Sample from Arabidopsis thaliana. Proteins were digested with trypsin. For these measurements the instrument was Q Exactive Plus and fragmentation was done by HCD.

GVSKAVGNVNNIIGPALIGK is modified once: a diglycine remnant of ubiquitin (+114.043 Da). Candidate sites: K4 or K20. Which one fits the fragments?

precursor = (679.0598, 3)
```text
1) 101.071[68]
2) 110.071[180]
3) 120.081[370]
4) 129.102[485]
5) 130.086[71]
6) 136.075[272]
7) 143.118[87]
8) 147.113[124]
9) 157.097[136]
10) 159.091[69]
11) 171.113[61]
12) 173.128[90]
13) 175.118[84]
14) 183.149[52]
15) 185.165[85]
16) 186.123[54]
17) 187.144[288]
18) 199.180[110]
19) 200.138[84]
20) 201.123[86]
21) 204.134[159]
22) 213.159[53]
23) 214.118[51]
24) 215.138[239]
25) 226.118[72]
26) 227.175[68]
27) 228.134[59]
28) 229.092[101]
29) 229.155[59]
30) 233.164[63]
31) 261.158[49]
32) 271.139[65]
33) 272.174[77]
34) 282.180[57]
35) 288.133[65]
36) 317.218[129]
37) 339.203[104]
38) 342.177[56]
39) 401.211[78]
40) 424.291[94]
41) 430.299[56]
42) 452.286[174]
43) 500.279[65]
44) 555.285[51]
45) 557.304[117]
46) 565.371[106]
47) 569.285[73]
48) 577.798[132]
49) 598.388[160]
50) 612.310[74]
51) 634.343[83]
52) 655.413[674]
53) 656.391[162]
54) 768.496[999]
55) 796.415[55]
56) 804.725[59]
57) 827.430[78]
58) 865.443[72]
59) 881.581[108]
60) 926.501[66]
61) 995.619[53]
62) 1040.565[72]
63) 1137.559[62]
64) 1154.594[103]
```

The modification resides on K4; written in full, GVSK[GG]AVGNVNNIIGPALIGK. Looking at y6+ at 598.388, y7+ at 655.413 and y8+ at 768.496, the match is with K4, not with K20.

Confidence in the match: near certain, 99%
Assigned peaks: 129.10 [a2+], 130.09 [y1-NH3+], 143.12 [internal AV-CO], 147.11 [y1+], 157.10 [b2+], 171.11 [internal AV], 186.12 [y2-H2O+], 199.18 [internal II-CO], 200.14 [internal NI-CO], 204.13 [y2+], 214.12 [internal NV], 226.12 [b3-H2O+], 227.18 [internal II], 228.13 [internal NI], 229.09 [internal NN], 271.14 [internal VGN], 282.18 [internal PAL], 317.22 [y3+], 339.20 [internal IGPA], 342.18 [internal NNI], 401.21 [internal SK[GG]A], 430.30 [y4+], 452.29 [internal PALIG], 500.28 [internal VSK[GG]A], 557.30 [b5+], 569.29 [b11-NH3++], 577.80 [b11++], 598.39 [y6+], 634.34 [b12++], 655.41 [y7+], 768.50 [y8+], 827.43 [b8+], 881.58 [y9+], 926.50 [b9+], 995.62 [y10+], 1137.56 [b11-NH3+], 1154.59 [b11+]